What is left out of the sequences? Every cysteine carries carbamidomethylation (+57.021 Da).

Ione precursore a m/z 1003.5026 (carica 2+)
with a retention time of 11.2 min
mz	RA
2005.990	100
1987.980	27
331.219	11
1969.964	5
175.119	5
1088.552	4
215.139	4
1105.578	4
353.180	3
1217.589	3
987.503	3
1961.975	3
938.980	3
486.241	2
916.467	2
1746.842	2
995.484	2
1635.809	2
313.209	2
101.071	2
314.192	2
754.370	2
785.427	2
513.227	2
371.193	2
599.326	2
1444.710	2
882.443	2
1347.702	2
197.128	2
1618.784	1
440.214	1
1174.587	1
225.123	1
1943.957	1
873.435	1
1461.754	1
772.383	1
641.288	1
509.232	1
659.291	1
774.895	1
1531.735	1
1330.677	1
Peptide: EIQSSNLETAMSVIGDRR, probability 0.99
Modified residues: none
Theoretical neutral mass: 2004.9899 Da
Precursor neutral mass: 2004.991 Da
Peak labels: 2005.990 -> precursor, 331.219 -> y2, 175.119 -> y1, 1088.552 -> y10-NH3, 215.139 -> a2, 1105.578 -> y10, 353.180 -> b3-H2O, 1217.589 -> y11-NH3, 987.503 -> y9-NH3, 938.980 -> y17^2+, 486.241 -> y4-NH3, 916.467 -> y8-NH3, 1746.842 -> y16-NH3, 1635.809 -> y15, 313.209 -> y2-H2O, 101.071 -> imm. Q, 314.192 -> y2-NH3, 754.370 -> b7-H2O, 785.427 -> y7-NH3, 371.193 -> b3, 599.326 -> y5-NH3, 1444.710 -> y13-NH3, 882.443 -> y16^2+, 1347.702 -> y12, 1618.784 -> y15-NH3, 440.214 -> b4-H2O, 225.123 -> b2-H2O, 873.435 -> y16-H2O^2+, 1461.754 -> y13, 772.383 -> b7, 641.288 -> b6-H2O, 774.895 -> y14^2+, 1330.677 -> y12-NH3

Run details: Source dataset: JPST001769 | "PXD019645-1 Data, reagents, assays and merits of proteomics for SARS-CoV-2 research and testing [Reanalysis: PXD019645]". Enzyme used for proteolysis: trypsin. Source instrument: Orbitrap Fusion Lumos.